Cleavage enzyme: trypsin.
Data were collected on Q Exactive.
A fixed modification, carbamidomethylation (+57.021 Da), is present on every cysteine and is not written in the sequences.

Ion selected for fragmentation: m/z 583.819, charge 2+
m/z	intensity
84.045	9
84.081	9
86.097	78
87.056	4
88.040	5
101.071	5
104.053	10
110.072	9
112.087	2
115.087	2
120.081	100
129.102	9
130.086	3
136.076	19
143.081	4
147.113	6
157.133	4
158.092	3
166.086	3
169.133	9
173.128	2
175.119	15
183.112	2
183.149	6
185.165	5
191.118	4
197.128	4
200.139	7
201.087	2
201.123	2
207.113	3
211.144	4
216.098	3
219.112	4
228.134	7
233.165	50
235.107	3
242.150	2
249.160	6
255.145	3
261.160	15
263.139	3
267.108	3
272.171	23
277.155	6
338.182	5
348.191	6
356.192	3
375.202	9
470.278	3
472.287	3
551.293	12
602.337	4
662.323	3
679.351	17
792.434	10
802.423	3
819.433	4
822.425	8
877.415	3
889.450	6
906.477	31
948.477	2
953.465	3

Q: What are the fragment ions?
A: 175.119 is y1 | 338.182 is y2 | 551.293 is y4 | 679.351 is y5 | 792.434 is y6 | 906.477 is y7 | 261.160 is b2 | 375.202 is b3 | 158.092 is y1-NH3 | 662.323 is y5-NH3 | 889.450 is y7-NH3 | 470.278 is b4-H2O | 233.165 is a2 | 200.139 is int(IN-CO) | 228.134 is int(IN) | 242.150 is int(LQ) | 263.139 is int(VY) | 356.192 is int(NLQ) | 84.045 is Q-NH3 immonium | 86.097 is L/I immonium | 87.056 is N immonium | 101.071 is Q immonium | 112.087 is R-NH3 immonium | 120.081 is F immonium | 136.076 is Y immonium

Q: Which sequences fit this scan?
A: FINLQNVYR
Chance of being right: 99%

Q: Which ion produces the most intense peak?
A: For m/z 120.081, the assignment is F immonium: the immonium ion of phenylalanine.